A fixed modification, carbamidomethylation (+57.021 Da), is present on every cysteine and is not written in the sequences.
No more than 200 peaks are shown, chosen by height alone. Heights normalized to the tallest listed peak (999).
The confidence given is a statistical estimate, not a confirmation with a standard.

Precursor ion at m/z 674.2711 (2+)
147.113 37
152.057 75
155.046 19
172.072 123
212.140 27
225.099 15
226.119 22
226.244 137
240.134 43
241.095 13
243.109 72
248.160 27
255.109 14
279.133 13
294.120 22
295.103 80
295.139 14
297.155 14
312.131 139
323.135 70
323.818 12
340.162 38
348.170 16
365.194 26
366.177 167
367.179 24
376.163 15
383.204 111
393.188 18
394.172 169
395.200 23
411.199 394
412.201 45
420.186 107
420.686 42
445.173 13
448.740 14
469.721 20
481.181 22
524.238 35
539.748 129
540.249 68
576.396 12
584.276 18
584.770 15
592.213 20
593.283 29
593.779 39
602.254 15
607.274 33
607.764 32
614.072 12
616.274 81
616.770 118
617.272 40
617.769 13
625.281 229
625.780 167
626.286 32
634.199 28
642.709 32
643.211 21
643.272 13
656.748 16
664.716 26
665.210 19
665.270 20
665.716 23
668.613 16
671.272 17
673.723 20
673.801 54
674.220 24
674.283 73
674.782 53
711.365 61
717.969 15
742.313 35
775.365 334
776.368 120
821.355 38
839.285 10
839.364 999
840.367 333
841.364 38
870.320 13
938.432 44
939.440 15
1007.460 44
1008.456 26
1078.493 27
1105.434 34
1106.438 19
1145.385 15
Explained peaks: 147.113 y1 | 248.160 y2 | 395.200 y3 | 524.238 y4 | 671.272 y5 | 742.313 y6 | 839.364 y7 | 420.186 y7++ | 938.432 y8 | 469.721 y8++ | 1105.434 y9 | 172.072 b2 | 243.109 b3 | 607.274 y5-CH4SO | 775.365 y7-CH4SO | 821.355 y7-H2O | 1007.460 y9-H3PO4 | 1078.493 y10-H3PO4 | 539.748 y10-H3PO4++ | 155.046 b2-NH3 | 225.099 b3-H2O | 312.131 b4-H3PO4 | 411.199 b5-H3PO4 | 625.281 prec-H3PO4++ | 665.270 prec-H2O++ | 445.173 PAM(ox)E internal | 592.213 PAM(ox)EM(ox) internal | 412.201 b5-H3PO4 isotope | 420.686 y7++ isotope | 540.249 y10-H3PO4++ isotope | 625.780 prec-H3PO4++ isotope | 626.286 prec-H3PO4++ 2nd isotope | 776.368 y7-CH4SO isotope | 840.367 y7 isotope | 841.364 y7 2nd isotope | 939.440 y8 isotope | 1008.456 y9-H3PO4 isotope | 1106.438 y9 isotope
Peptide call: GNAS(ph)VPAM(ox)EM(ox)TK
Probability correct: 99%
Could also be: none close
Monoisotopic mass: 1346.5248 Da
Error: +2.1 ppm
Share of listed intensity explained: 65%
Backbone bonds with an ion: 10 of 11
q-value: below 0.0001
Neutral mass: 1346.528 Da
Residues the ladder does not order: G1-N2

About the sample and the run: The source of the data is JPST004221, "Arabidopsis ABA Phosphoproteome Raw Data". In terms of species, the sample is from Arabidopsis thaliana. The sample was digested using trypsin. The mass spectrometer used was Q Exactive, with HCD as the fragmentation method.